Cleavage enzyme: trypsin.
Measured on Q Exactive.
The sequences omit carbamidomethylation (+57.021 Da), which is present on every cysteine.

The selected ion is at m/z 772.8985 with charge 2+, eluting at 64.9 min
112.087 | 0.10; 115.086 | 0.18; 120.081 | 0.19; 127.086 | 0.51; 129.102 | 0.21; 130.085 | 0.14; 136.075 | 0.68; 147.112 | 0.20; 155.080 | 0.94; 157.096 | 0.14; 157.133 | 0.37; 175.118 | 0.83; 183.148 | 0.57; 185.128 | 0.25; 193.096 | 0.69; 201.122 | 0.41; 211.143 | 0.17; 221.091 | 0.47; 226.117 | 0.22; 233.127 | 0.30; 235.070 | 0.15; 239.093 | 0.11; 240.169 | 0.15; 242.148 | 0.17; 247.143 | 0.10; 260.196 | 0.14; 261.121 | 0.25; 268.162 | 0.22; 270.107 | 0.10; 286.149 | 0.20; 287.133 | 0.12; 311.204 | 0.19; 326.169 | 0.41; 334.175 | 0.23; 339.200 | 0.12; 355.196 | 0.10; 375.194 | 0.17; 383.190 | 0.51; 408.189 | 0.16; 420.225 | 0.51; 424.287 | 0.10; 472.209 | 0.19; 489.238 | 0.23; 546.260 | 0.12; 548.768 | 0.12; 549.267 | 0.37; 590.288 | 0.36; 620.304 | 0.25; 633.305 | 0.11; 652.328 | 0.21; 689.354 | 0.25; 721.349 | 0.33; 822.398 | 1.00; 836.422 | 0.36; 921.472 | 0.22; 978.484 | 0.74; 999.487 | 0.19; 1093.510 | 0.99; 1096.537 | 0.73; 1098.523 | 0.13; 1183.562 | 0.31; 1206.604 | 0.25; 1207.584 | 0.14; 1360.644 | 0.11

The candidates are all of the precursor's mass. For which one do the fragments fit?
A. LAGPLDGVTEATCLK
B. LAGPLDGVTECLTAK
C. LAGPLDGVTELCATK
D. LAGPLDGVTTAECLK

The answer is LAGPLDGVTTAECLK, option D. Matched b and y fragment ions: 13 for A, 11 for B, 11 for C and 15 for D.

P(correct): 0.99
Ion assignments: [(129.102, "y1-H2O"), (130.085, "y1-NH3"), (147.112, "y1"), (157.133, "a2"), (185.128, "b2"), (226.117, "int AGP"), (242.148, "b3"), (260.196, "y2"), (268.162, "int GPL"), (311.204, "a4"), (326.169, "int PLD"), (339.200, "b4"), (383.190, "int GPLD"), (420.225, "y3"), (549.267, "y4"), (620.304, "y5"), (652.328, "y12 2+"), (721.349, "y6"), (822.398, "y7"), (921.472, "y8"), (978.484, "y9"), (1093.510, "y10"), (1206.604, "y11")]